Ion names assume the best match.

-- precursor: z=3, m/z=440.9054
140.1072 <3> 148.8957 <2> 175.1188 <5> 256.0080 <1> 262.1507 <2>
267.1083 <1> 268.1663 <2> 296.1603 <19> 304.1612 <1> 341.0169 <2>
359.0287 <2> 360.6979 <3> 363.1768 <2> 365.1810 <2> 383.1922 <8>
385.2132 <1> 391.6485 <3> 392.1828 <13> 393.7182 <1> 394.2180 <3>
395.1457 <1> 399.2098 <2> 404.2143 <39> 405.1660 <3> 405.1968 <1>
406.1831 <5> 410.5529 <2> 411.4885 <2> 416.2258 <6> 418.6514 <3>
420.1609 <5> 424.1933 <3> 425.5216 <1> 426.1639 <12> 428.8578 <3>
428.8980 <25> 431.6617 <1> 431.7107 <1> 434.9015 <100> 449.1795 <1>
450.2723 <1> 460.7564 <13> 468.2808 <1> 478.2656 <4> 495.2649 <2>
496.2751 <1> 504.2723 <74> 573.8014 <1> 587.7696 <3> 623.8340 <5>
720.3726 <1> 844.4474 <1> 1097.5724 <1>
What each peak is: y1 = 175.1188 | y2 = 262.1507 | b2-H2O = 296.1603 | y5^2+ = 360.6979 | b3-H2O = 383.1922 | y3 = 399.2098 | y6^2+ = 404.2143 | parent-H2O^3+ = 434.9015 | y7^2+ = 460.7564 | y8-H2O^2+ = 495.2649 | b4-H2O = 496.2751 | y8^2+ = 504.2723 | b9^2+ = 573.8014 | b6-H2O = 720.3726
Hits:
1) EK(+56.03)SISHK(+56.03)HSR (prob. 90%)
Modified residues: propionylation on K2 and propionylation on K7 | Molecular formula: C56H93N19O18 | Calculated monoisotopic mass: 1319.6946 Da | Mass error: -0.2 ppm | Intensity explained: 67% | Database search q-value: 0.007 | Protein match: Large ribosomal subunit protein uL22 (rpl22p, A0A060HD96) | Location: 25-34 | Residues whose order the peaks leave open: E1-K2, H6-K7

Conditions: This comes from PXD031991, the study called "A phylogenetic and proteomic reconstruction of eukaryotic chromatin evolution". Conditions of this sample: organism: Acanthamoeba castellanii; extract: acid-extracted histones. Protein digestion was performed with trypsin. Fragmentation: CID; instrument: Orbitrap Fusion Lumos.